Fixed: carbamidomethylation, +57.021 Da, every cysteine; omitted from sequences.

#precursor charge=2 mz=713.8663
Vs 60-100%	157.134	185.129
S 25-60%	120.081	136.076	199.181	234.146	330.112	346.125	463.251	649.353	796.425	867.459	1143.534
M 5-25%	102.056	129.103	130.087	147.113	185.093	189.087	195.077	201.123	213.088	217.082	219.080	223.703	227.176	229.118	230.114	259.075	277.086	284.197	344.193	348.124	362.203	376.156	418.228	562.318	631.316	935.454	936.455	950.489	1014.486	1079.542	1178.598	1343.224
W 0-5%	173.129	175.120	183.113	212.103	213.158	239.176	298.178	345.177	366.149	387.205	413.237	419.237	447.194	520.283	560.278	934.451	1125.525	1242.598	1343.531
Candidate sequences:
* ALVEM[Oxidation]AFSVTQSK	99%
Formula: C62H103N15O21S | Monoisotopic mass: 1425.7174 Da | Backbone bonds with an ion: 11 of 12 | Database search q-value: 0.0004 | Taxon: Sordaria macrospora | Neutral mass: 1425.718 Da | Residues whose order the peaks leave open: A1-L2
Peaks accounted for:
| m/z | ion |
|---|---|
| 147.113 | y1 |
| 234.146 | y2 |
| 362.203 | y3 |
| 463.251 | y4 |
| 562.318 | y5 |
| 649.353 | y6 |
| 796.425 | y7 |
| 867.459 | y8 |
| 1014.486 | y9 |
| 1143.534 | y10 |
| 1242.598 | y11 |
| 185.129 | b2 |
| 284.197 | b3 |
| 413.237 | b4 |
| 560.278 | b5 |
| 631.316 | b6 |
| 129.103 | y1-H2O |
| 130.087 | y1-NH3 |
| 344.193 | y3-H2O |
| 345.177 | y3-NH3 |
| 950.489 | y9-CH4SO |
| 1079.542 | y10-CH4SO |
| 1125.525 | y10-H2O |
| 157.134 | a2 |
| 173.129 | int(VT-CO) |
| 183.113 | int(VT-H2O) |
| 201.123 | int(VT) |
| 212.103 | int(TQ-H2O) |
| 213.158 | int(LV) |
| 219.080 | int(M[Oxidation]A) |
| 229.118 | int(VE) |
| 230.114 | int(TQ) |
| 259.075 | int(EM[Oxidation]-H2O) |
| 277.086 | int(EM[Oxidation]) |
| 330.112 | int(EM[Oxidation]A-H2O) |
| 348.124 | int(EM[Oxidation]A) |
| 366.149 | int(M[Oxidation]AF) |
| 376.156 | int(VEM[Oxidation]) |
| 447.194 | int(VEM[Oxidation]A) |
| 102.056 | immonium E |
| 120.081 | immonium F |

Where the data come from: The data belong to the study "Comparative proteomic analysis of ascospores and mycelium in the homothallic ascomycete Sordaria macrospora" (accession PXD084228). The specimen is from Sordaria macrospora. Recorded for this sample: genotype: wild type; medium: SWG medium. Proteins were subjected to digestion with trypsin. Precursors were fragmented using HCD; instrument: Q Exactive HF.